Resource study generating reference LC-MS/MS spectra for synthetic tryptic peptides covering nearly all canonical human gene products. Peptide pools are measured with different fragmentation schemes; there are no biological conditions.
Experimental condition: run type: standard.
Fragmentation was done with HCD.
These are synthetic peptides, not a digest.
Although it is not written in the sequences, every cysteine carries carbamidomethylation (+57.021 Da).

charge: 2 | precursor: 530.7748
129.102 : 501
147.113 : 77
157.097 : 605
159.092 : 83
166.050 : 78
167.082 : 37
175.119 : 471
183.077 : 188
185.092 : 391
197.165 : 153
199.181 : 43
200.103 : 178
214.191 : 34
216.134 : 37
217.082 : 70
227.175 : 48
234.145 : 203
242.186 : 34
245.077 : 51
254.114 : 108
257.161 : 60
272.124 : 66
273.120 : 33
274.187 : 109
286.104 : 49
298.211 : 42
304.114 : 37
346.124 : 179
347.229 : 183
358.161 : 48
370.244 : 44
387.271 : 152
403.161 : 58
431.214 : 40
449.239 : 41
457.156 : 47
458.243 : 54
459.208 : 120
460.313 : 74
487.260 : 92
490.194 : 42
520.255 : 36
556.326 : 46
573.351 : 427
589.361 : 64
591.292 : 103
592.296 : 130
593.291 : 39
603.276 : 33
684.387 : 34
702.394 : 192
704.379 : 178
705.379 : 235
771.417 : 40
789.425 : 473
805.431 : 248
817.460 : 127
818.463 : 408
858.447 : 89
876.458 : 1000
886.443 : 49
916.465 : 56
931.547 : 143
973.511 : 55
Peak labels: y1 at 175.12, y2 at 274.19, y3 at 387.27, y4 at 573.35, y5 at 702.39, y6 at 789.43, y7 at 876.46, y8 at 973.51, y8²⁺ at 487.26, b2 at 185.09, b3 at 272.12, y2-NH3 at 257.16, y3-NH3 at 370.24, y4-NH3 at 556.33, y5-H2O at 684.39, y6-H2O at 771.42, y7-H2O at 858.45, b2-H2O at 167.08, b3-H2O at 254.11, a2 at 157.10, int. SE at 217.08, int. SSE-H2O at 286.10, int. SSE at 304.11, int. SEW at 403.16, int. SSEW at 490.19, imm(W) at 159.09
Rank 1: SPSSEWLVR
ID confidence: almost certain
Lower-ranked matches: none found
Chemical formula: C47H73N13O15 | Theoretical neutral mass: 1059.5349 Da | Precursor mass error: +0.1 ppm | Cleavages seen: 8 of 8 | Neutral mass: 1059.535 Da | Residues the ladder does not order: none
Another precursor seems to contribute: KIILAVMDR/2 at m/z 529.82, with b2 at 242.19, y4 at 520.26, y5 at 591.29, y6 at 704.38, y7 at 817.46